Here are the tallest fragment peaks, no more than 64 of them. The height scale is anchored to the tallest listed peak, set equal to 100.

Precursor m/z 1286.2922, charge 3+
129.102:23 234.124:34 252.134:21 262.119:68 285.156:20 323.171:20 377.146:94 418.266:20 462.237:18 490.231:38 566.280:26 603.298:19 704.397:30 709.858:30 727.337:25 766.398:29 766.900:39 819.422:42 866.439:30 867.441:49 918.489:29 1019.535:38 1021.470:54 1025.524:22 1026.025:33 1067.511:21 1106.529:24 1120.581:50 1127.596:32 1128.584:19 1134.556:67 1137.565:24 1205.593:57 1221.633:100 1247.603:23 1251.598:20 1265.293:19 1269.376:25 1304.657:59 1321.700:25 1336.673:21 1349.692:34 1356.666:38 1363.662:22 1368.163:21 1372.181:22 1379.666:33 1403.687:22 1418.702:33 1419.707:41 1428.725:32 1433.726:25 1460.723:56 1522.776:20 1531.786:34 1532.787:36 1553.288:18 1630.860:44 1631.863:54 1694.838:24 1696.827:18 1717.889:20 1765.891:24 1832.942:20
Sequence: unidentified

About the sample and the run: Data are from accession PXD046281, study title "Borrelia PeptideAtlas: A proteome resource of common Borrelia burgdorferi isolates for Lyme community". Sample species: Borreliella burgdorferi. The sample: run type: fraction series; strain: B31-5A4; extract: total proteome, high pH reversed-phase fractionation; fraction: fraction 10.